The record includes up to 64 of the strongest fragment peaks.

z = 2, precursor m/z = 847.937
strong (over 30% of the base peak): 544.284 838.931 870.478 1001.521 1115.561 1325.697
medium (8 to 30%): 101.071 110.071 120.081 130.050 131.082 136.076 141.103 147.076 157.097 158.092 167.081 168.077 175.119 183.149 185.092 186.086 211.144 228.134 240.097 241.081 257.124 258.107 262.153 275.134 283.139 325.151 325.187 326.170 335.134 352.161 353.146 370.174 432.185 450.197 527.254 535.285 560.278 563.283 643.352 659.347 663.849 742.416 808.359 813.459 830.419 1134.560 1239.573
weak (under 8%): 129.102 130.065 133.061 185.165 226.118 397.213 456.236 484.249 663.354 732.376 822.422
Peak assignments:
101.07,a1
157.10,int(PS-CO)
158.09,a2
167.08,int(PS-H2O)
168.08,b2-H2O
175.12,y1
183.15,int(PI-CO)
185.09,int(PS)
186.09,b2
211.14,int(PI)
226.12,int(PQ)
228.13,int(IN)
262.15,y2
283.14,b3
325.19,int(PIN)
352.16,b4-H2O
353.15,b4-NH3
370.17,b4
450.20,b5-NH3
527.25,y5-NH3
544.28,y5
563.28,b6-NH3
643.35,y6
663.35,y13^2+
742.42,y7
808.36,b8-NH3
813.46,y8
838.93,precursor-H2O^2+
870.48,y9
1001.52,y10
1115.56,y11
1134.56,b12-NH3
1325.70,y13
Hits:
1. QGPSPINMGAVVPQGSR, confident, 99%
Mods: none; Calculated monoisotopic mass: 1693.8570 Da; Intensity explained: 68%; Bond coverage: 12 of 16; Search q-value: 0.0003; Cleavage: one end was not made by the enzyme; Stretches of unproven order: Q1-G2, P5-I6, P13-G15

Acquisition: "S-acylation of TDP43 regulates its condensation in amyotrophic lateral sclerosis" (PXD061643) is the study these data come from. Sample organism: Homo sapiens. Sample details: strain: SH-SY5Y; material: cells; genotype: TurboID-TDP43 wild type; extract: streptavidin pull-down. The proteins were cleaved with trypsin. The instrument was Q Exactive, and the fragmentation method was HCD.